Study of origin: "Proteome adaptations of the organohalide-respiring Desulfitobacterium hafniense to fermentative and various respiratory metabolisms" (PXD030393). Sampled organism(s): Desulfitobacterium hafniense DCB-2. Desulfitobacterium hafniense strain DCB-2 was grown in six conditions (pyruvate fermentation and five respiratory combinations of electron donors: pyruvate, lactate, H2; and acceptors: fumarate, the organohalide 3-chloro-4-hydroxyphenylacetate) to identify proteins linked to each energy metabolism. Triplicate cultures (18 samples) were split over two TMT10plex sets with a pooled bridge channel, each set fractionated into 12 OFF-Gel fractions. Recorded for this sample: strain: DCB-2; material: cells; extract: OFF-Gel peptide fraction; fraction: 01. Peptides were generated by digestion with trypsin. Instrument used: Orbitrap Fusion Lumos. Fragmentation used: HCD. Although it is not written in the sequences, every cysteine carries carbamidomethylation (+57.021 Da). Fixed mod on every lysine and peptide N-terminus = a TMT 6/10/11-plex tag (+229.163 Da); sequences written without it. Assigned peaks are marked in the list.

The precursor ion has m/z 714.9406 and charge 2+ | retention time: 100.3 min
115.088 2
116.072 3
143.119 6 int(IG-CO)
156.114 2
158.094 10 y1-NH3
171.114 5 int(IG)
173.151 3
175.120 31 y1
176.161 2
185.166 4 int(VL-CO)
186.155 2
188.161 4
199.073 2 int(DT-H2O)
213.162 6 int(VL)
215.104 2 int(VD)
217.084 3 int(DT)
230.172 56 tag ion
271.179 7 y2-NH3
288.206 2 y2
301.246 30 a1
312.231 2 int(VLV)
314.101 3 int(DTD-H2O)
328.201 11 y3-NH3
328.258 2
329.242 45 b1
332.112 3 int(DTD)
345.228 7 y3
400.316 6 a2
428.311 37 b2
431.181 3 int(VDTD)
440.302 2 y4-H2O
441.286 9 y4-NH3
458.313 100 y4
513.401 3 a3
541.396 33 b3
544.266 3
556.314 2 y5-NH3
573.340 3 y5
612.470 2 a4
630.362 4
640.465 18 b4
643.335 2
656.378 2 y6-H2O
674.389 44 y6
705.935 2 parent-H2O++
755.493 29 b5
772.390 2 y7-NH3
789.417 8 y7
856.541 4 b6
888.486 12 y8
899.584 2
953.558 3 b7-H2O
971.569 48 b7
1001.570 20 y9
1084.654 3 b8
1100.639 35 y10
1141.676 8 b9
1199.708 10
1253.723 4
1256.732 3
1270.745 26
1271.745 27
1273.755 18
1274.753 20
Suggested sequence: VVLVDTDIGLR, 0.99
Mods: only the fixed ones
Chemical formula: C61[13C]4H114N15[15N]O19
Error: +8.1 ppm
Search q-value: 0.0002
Protein match: Septum site-determining protein MinD (Dhaf_4346, B8FUT1)
Species: Desulfitobacterium hafniense
Observed mass: 1427.867 Da